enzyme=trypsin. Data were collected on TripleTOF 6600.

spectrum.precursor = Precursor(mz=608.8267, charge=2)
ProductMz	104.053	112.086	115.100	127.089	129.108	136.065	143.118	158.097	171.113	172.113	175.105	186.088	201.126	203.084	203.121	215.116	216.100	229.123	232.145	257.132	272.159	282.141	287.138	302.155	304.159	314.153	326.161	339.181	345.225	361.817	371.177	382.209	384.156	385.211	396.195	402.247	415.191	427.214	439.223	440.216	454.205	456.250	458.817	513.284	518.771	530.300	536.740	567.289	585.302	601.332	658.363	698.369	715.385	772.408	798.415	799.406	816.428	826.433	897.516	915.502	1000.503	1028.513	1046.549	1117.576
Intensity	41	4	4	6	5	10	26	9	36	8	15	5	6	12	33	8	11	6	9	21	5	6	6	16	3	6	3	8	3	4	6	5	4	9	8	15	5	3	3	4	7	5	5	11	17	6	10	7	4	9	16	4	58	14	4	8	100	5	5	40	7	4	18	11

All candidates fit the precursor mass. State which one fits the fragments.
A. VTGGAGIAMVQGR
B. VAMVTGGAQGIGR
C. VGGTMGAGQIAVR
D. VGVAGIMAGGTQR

Answer B: VAMVTGGAQGIGR.

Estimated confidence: 99%
Assignments:
- immonium M, 104.053
- immonium R-NH3, 112.086
- a2, 143.118
- b2, 171.113
- QG internal, 186.088
- AM internal, 203.084
- y2-NH3, 215.116
- TGG internal, 216.100
- y2, 232.145
- TGGA internal, 287.138
- b3, 302.155
- y3, 345.225
- y4, 402.247
- y5-NH3, 513.284
- y5, 530.300
- y6, 601.332
- y7, 658.363
- y8-NH3, 698.369
- y8, 715.385
- y9-H2O, 798.415
- y9-NH3, 799.406
- y9, 816.428
- y10, 915.502
- y11-H2O, 1028.513
- y11, 1046.549
- y12, 1117.576